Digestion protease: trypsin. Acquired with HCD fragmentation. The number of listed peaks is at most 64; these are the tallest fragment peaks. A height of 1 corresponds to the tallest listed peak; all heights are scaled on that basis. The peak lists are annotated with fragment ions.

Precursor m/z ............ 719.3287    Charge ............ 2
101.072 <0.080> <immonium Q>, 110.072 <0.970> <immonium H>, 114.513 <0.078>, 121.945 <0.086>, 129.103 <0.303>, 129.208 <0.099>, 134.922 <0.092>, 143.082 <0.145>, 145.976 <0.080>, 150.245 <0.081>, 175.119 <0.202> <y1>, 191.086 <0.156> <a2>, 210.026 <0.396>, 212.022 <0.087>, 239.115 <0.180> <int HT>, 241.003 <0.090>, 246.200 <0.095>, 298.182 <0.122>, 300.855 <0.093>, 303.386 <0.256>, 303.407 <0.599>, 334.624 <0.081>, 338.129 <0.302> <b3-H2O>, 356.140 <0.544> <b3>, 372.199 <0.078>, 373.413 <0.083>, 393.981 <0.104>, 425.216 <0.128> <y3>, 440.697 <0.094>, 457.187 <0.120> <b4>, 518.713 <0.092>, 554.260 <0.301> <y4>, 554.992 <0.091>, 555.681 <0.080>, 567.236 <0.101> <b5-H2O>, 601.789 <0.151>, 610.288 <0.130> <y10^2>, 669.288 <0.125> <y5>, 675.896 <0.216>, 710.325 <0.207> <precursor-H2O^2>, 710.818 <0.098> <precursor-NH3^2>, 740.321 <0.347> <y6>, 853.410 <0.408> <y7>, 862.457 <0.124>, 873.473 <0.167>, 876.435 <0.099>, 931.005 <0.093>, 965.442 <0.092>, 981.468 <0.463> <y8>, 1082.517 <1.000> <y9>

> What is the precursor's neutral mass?
1436.643 Da, obtained as 2 × (m/z − 1.00728).

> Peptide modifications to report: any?
No.

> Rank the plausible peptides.
SMHTQLADESYR (near certain, 99%)

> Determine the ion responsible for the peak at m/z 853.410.
That's y7 at m/z 853.410, in other words the last 7 residues (LADESYR), charge 1+.

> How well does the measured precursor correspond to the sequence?
From the calculated m/z, 719.3250, an error of +5.2 ppm follows.

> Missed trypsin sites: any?
There are none.

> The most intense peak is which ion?
Identity of m/z 1082.517: y9 - the last 9 residues (TQLADESYR), charge 1+.